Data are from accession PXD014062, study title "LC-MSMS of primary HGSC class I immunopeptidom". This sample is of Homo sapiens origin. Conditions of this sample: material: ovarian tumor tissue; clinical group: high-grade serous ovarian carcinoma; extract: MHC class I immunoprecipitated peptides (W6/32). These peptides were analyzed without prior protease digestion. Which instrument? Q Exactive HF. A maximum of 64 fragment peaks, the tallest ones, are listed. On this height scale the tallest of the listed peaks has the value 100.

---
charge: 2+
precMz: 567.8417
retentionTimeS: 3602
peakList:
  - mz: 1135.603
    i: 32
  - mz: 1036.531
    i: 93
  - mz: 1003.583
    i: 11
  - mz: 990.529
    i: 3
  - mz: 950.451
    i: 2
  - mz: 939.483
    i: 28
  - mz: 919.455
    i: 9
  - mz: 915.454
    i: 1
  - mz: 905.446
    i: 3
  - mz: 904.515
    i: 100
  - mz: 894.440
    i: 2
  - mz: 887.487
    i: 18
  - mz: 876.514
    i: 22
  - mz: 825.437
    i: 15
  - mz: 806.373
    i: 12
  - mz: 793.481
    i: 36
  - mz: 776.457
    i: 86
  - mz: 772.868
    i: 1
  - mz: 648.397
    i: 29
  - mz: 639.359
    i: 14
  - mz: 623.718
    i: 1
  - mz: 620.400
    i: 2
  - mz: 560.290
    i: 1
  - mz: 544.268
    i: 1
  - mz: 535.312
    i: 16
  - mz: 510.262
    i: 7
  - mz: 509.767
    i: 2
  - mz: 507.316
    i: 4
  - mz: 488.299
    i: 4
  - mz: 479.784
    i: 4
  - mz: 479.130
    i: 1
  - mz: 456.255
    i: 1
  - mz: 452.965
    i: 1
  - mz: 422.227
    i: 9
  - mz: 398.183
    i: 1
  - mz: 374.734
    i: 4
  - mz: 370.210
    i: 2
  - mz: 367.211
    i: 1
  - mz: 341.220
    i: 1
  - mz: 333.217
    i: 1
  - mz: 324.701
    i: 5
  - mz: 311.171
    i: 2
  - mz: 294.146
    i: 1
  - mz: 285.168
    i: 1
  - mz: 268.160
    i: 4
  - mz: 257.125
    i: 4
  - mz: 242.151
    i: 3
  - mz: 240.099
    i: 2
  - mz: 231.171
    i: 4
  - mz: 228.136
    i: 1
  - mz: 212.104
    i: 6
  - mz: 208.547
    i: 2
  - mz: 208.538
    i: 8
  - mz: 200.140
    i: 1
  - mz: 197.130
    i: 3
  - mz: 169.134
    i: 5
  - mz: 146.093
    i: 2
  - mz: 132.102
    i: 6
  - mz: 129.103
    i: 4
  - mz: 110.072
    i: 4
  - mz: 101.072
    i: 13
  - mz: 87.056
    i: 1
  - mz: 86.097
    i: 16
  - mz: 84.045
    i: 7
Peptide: RQHILQQVL
Certainty: high
Mods: none | Monoisotopic mass: 1133.6669 Da | Mass error: +1.7 ppm | Matched intensity: 54% | Backbone bonds with an ion: 7 of 8 | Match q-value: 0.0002 | Organism: Homo sapiens | Observed mass: 1133.669 Da | Residues whose order the peaks leave open: R1-Q2
Interpreted peaks:
| m/z | ion |
|---|---|
| 132.102 | y1+ |
| 231.171 | y2+ |
| 285.168 | b2+ |
| 422.227 | b3+ |
| 535.312 | b4+ |
| 268.160 | b4++ |
| 648.397 | b5+ |
| 324.701 | b5++ |
| 776.457 | b6+ |
| 904.515 | b7+ |
| 1003.583 | b8+ |
| 341.220 | y3-H2O+ |
| 887.487 | b7-NH3+ |
| 507.316 | a4+ |
| 620.400 | a5+ |
| 876.514 | a7+ |
| 200.140 | QV-CO internal |
| 228.136 | QV internal |
| 242.151 | LQ internal |
| 257.125 | QQ internal |
| 370.210 | LQQ internal |
| 84.045 | Imm-Q-NH3 |
| 86.097 | Imm-L/I |
| 101.072 | Imm-Q |
| 110.072 | Imm-H |
Probably co-isolated: VPNWHRDLV [z=2] - b2+ 197.130, b3+ 311.171, y5+ 639.359, y6+ 825.437, b7+ 905.446, y7+ 939.483, y8+ 1036.531